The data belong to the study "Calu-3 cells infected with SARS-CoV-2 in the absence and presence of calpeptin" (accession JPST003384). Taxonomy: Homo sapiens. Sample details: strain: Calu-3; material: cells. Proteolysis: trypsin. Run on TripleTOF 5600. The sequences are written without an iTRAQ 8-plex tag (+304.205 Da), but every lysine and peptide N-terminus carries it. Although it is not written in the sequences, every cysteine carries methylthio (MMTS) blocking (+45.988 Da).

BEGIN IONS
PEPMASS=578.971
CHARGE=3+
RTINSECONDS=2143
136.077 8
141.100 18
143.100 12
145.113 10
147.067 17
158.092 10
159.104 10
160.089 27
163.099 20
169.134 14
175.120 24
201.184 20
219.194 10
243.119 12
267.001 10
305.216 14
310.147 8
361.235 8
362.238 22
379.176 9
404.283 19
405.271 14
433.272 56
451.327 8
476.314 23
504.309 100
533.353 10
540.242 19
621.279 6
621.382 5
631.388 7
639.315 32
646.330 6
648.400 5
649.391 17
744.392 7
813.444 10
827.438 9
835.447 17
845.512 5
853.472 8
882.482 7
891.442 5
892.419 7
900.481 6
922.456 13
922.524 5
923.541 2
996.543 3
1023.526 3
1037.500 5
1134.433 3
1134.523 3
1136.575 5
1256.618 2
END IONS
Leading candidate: GAAPPDSPVVYSDR
Chance of being right: 0.99
Lower-ranked matches: nothing close
PTMs: only the fixed ones | Elemental formula: C69[13C]7H119N20[15N]O25 | Theoretical neutral mass: 1733.8891 Da | Share of listed intensity explained: 52% | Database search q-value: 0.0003 | Precursor neutral mass: 1733.891 Da
Fragment assignments: 136.077 -> immonium Y; 158.092 -> y1-17; 175.120 -> y1; 305.216 -> tag ion; 362.238 -> b1; 405.271 -> a2; 433.272 -> b2; 476.314 -> a3; 504.309 -> b3; 540.242 -> y4; 639.315 -> y5; 813.444 -> b6; 835.447 -> y7; 882.482 -> b7-18; 900.481 -> b7; 922.456 -> y8; 1037.500 -> y9; 1134.523 -> y10